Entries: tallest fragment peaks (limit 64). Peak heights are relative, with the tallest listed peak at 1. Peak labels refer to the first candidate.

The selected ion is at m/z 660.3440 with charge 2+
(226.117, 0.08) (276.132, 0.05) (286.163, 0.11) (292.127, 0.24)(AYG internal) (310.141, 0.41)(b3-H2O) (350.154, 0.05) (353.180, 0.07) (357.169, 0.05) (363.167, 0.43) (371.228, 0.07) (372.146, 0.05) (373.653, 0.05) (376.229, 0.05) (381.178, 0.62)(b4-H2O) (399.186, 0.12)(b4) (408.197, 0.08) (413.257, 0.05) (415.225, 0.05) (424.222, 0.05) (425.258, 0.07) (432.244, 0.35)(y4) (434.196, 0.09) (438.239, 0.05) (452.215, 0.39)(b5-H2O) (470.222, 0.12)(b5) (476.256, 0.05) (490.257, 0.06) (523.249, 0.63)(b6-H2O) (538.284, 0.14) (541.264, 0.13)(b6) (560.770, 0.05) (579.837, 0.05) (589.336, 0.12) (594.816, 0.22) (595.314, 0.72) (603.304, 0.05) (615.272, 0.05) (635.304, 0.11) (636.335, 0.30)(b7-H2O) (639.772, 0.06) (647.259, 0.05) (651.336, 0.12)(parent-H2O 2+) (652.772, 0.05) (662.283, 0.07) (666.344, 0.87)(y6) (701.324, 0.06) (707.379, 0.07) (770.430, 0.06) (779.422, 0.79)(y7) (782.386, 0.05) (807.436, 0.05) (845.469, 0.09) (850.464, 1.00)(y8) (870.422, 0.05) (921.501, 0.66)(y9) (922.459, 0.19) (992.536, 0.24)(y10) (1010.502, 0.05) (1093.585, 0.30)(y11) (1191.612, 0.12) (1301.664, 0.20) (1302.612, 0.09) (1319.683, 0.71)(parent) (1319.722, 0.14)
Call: EPTAAALAYGLDK
Posterior probability: 99%
Could also be: nothing close
Modifications: none | Elemental formula: C59H94N14O20 | Error: -2.6 ppm | Explained intensity: 64% | Bond coverage: 7 of 12 | From protein: Chaperone protein DnaK (dnaK, B2UKV6) | Location: 173-185 | Species: Akkermansia muciniphila | Residues whose order the peaks leave open: E1-P2, A8-Y9, G10-K13

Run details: Source species: Akkermansia muciniphila ATCC BAA-835. Sample conditions: strain: ATCC BAA-835; treatment: monoculture; medium: BHI base medium; material: cell pellet; time: 24 h. Proteins were digested with trypsin. The mass spectrometer was timsTOF Pro.